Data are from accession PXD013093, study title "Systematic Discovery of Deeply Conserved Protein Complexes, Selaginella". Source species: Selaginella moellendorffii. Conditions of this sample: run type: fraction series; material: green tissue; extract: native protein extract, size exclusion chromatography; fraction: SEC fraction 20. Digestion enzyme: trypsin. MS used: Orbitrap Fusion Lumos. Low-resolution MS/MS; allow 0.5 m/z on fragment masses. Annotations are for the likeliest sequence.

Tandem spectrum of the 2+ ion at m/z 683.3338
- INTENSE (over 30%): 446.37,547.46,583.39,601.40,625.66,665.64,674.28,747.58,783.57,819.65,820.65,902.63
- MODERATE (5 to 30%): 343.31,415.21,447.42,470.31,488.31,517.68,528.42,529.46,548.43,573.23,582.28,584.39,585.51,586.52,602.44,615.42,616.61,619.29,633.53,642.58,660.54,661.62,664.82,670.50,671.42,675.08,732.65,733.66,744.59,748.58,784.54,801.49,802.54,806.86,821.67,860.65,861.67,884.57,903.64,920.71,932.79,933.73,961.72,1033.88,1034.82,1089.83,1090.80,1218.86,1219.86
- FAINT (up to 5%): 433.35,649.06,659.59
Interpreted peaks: 446.37 [y4], 447.42 [y4 isotope], 488.31 [b4-18], 547.46 [y5], 548.43 [y5 isotope], 601.40 [b5-18], 619.29 [b5 or y11^2+], 660.54 [y6], 661.62 [y6 isotope], 674.28 [parent-18^2+], 747.58 [y7], 748.58 [y7 isotope], 801.49 [b7-18], 819.65 [b7], 820.65 [b7 isotope], 860.65 [y8], 861.67 [y8 isotope], 902.63 [b8-18], 903.64 [b8-18 isotope], 920.71 [b8], 961.72 [y9], 1089.83 [y10], 1090.80 [y10 isotope]
Peptide call: EM[Oxidation]QTLSITPDSK
Certainty: 99%
PTMs: oxidation on M2; Elemental formula: C56H96N14O23S; Precursor mass error: +2.7 ppm; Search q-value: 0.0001; Order not shown by the fragments: E1-M2, P9-K12